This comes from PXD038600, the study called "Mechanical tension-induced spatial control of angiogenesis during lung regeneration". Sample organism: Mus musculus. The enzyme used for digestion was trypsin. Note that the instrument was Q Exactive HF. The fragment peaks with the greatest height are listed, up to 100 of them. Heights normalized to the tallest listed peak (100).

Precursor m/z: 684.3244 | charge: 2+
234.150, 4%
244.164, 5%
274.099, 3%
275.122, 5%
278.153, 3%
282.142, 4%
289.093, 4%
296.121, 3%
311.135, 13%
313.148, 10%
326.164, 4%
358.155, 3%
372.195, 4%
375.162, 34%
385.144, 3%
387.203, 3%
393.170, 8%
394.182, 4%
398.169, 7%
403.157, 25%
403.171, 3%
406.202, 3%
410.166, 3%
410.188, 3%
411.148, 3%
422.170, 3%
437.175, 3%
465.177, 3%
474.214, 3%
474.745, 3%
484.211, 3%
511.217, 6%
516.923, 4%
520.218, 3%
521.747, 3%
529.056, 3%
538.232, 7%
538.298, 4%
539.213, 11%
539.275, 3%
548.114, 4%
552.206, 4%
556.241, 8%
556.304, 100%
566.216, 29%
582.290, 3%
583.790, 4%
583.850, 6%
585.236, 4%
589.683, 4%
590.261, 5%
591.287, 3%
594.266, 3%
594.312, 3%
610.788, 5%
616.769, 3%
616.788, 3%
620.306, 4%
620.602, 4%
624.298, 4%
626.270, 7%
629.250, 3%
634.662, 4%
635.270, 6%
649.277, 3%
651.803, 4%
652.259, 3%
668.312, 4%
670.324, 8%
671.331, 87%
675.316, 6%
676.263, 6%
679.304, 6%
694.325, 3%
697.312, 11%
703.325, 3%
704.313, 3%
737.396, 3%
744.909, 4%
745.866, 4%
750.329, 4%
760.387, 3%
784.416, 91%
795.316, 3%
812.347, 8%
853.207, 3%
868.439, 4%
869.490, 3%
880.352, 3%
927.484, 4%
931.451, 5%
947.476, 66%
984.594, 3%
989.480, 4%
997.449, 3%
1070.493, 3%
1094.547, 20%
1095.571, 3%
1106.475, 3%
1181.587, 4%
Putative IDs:
1) EGSFYLDPTNPK, probability 99%
Mass error: -4.6 ppm
Backbone bonds with an ion: 7 of 11
Protein's organism: Mus musculus
Measured neutral mass: 1366.634 Da
Order taken from the database: E1-G2, P8-N10, P11-K12
Interpreted peaks: [(244.16, "y_2"), (556.30, "y_5"), (671.33, "y_6"), (784.42, "y_7"), (947.48, "y_8"), (1094.55, "y_9"), (1181.59, "y_10"), (591.29, "y_10 2+"), (274.10, "b_3"), (697.31, "b_6"), (812.35, "b_7"), (538.30, "y_5-H2O"), (539.28, "y_5-NH3"), (582.29, "y_10-H2O 2+"), (610.79, "y_11-H2O 2+"), (403.16, "b_4-H2O"), (566.22, "b_5-H2O"), (679.30, "b_6-H2O"), (1106.48, "b_10-H2O"), (675.32, "parent-H2O 2+"), (311.14, "internal-FY"), (313.15, "internal-PTN"), (398.17, "internal-SFY")]